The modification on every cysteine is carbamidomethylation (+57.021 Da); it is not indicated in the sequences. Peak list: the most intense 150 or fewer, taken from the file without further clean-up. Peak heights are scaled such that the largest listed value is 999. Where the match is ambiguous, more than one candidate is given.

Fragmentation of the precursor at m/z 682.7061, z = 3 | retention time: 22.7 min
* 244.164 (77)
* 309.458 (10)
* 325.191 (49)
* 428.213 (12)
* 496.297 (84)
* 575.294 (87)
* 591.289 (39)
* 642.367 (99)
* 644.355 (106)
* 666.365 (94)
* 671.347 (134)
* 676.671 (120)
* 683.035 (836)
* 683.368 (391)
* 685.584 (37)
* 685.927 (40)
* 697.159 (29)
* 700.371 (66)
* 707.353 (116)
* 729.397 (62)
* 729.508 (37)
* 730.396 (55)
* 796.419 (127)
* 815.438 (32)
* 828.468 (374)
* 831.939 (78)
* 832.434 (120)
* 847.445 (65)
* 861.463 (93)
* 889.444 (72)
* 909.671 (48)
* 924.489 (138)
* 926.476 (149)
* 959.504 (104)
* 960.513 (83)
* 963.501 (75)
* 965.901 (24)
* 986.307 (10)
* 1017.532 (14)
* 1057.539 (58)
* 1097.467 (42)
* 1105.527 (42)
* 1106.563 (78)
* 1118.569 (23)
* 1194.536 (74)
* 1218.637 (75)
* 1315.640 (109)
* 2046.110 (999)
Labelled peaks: y2 +PK = 244.164 | y5 +QNR = 642.367 | y6 +S = 729.397 | y7 +V = 828.468 | y17++ = 959.504 | b11 = 1218.637 | y4-H2O = 496.297 | b8-NH3 = 796.419 | y6 iso1 = 730.396
Sequence: KAAIQTAEEYLVSQNRPK (strong)
Mods: none; Elemental formula: C89H148N26O29; Precursor mass error: +2.9 ppm; Intensity explained: 19%; Measured neutral mass: 2045.096 Da

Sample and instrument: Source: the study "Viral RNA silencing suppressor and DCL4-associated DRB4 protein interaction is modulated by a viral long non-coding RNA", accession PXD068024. Source species: Nicotiana benthamiana. Sample details: material: leaf; treatment: TurboID-EYFP-p14 (bait); extract: streptavidin enrichment of biotinylated proteins; dose: 200 µM biotin; time: 40 h post-infiltration plus 6 h biotin; method: timsTOF Pro 2, DDA. Digestion was done with trypsin.